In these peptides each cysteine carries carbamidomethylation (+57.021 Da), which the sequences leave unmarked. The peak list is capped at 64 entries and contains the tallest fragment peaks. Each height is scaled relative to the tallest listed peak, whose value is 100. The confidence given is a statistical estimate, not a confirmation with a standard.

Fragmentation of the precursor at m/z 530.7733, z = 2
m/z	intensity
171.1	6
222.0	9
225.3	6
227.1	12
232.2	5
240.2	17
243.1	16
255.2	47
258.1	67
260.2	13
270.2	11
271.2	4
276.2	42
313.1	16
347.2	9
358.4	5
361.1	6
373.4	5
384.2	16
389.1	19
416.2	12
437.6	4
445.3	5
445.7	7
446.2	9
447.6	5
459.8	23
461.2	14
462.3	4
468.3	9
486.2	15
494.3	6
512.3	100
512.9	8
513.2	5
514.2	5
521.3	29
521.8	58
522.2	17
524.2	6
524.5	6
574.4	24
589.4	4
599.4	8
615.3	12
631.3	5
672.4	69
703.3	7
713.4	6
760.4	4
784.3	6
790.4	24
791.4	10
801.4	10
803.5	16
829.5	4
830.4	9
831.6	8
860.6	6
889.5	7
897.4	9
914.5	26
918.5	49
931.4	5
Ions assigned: y2 +LK = 260.2 | y3 +L = 373.4 | y5 +NQ = 615.3 | y6 +G = 672.4 | y7 +M = 803.5 | y8 +D = 918.5 | y8^2 = 459.8 | b3 +AAD = 258.1 | b4 +M = 389.1 | b5 +G = 446.2 | b8 +NQL = 801.4 | b9 +L = 914.5 | y2-NH3 = 243.1 | b8-NH3 = 784.3 | b9-NH3 = 897.4 | p-H2O^2 = 521.8
Best candidate: AADMGNQLLK (99%)
Modifications: none; Molecular formula: C44H77N13O15S; Matched intensity: 40%; Backbone bonds with an ion: 7 of 9; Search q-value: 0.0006; Protein match: Uncharacterized protein (AB1Y20_016408, A0AB34IF34); Position in protein: 342-351; Protein's organism: Prymnesium parvum; Precursor neutral mass: 1059.532 Da; Order not shown by the fragments: N6-Q7

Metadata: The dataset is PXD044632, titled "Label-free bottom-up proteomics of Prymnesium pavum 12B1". Source species: Prymnesium parvum. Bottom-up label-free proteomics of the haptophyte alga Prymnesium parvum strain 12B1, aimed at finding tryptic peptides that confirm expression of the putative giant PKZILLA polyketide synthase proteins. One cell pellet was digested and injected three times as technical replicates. Sample conditions: strain: 12B1; material: lyophilized cell pellet; extract: tryptic peptides (urea/SDS lysate). The enzyme used for digestion was trypsin. Fragmentation was carried out by CID, with Orbitrap Fusion as the instrument. Expect fragment mass errors of up to 0.5 m/z.